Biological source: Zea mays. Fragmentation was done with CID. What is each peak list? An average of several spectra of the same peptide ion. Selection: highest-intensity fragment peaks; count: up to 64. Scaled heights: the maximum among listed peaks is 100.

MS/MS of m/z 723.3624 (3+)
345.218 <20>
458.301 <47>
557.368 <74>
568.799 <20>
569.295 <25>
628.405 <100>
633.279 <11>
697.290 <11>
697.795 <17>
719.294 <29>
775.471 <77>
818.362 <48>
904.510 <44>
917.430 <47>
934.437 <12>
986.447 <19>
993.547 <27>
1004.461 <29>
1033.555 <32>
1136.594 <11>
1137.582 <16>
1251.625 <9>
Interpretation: AKEC[+57.0215]TEVVSMEEFAVILGR (prob. 99%)
Modifications: carbamidomethylation on C4
Molecular formula: C93H154N24O31S2
Backbone bonds with an ion: 11 of 18
Fragment ions:
345.218  y3+
458.301  y4+
557.368  y5+
628.405  y6+
697.290  b12++
697.795  b12++ 13C
719.294  b6+
775.471  y7+
818.362  b7+
904.510  y8+
917.430  b8+
986.447  b9-H2O+
1004.461  b9+
1033.555  y9+
1251.625  y11+